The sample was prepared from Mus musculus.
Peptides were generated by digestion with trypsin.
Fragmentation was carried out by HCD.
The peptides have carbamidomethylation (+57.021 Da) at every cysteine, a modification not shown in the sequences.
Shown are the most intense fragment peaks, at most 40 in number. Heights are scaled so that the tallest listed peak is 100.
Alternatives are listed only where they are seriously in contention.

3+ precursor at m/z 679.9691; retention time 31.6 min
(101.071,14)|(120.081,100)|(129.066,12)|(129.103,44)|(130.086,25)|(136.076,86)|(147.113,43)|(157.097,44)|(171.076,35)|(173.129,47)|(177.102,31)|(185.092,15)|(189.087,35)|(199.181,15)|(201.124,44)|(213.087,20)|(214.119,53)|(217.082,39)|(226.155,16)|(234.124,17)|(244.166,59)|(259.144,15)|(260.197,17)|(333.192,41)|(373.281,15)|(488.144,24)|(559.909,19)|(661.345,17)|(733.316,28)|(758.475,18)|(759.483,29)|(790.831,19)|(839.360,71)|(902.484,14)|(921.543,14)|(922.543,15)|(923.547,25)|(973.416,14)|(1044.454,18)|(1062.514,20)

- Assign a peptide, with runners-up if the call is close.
  VGGFPDCDQCQLRTCPK
P(correct): 0.99
Other candidates: n/a

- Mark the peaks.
  120.081 is F immonium, 839.360 is y13²⁺, 244.166 is y2, 214.119 is b3, 157.097 is b2, 129.103 is a2, 147.113 is y1, 733.316 is y11²⁺, 130.086 is y1-NH3, 488.144 is int. PDCD, 213.087 is int. PD, 1062.514 is y8, 790.831 is y12²⁺, 661.345 is y5, 226.155 is y2-H2O, 185.092 is int. PD-CO, 902.484 is y7, 101.071 is Q immonium